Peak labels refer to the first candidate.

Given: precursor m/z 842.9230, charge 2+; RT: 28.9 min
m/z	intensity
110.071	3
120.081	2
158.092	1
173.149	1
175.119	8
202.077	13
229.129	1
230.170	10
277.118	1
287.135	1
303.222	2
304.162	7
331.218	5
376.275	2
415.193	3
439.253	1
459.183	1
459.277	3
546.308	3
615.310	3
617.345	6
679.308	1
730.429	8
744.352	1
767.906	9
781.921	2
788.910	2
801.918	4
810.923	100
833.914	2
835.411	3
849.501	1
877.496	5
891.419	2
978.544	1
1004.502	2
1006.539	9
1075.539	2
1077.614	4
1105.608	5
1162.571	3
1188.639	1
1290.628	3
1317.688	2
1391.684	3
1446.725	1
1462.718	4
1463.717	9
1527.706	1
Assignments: [(175.119, "y1"), (304.162, "y2"), (679.308, "y5"), (331.218, "b1"), (459.277, "b2"), (546.308, "b3"), (617.345, "b4"), (730.429, "b5"), (877.496, "b6"), (1006.539, "b7"), (1105.608, "b8"), (158.092, "y1-NH3"), (287.135, "y2-NH3"), (415.193, "y3-H2O"), (615.310, "y5-CH4SO"), (744.352, "y6-CH4SO"), (891.419, "y7-CH4SO"), (1004.502, "y8-CH4SO"), (1075.539, "y9-CH4SO"), (1162.571, "y10-CH4SO"), (1290.628, "y11-CH4SO"), (1188.639, "b9-CH4SO"), (1317.688, "b10-CH4SO"), (1446.725, "b11-CH4SO"), (303.222, "a1"), (849.501, "a6"), (978.544, "a7"), (1077.614, "a8"), (810.923, "prec-CH4SO++"), (833.914, "prec-H2O++"), (120.081, "imm(F)"), (230.170, "whole tag")]
Best match: (+229.16)-TQSALFEVM(+15.99)EER
Match probability: 0.99
Molecular formula: C69[13C]4H118N17[15N]O25S | Calculated mass: 1683.8341 Da | Error: -1.6 ppm | Explained intensity: 77% | Cleavages seen: 10 of 11 | Source protein: MoxR family ATPase (EU348_11940, A0A411DNA2) | Observed mass: 1683.831 Da | Residues the ladder does not order: M9-E10

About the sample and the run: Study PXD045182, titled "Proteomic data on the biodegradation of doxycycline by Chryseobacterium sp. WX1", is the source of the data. The sample under study is from Chryseobacterium sp. P567. Sample details: strain: WX1; material: cells; time: 24 h; medium: doxycycline degradation medium. Enzymatic digestion was performed using trypsin. Note that the data were acquired on Orbitrap Exploris 480 with HCD fragmentation.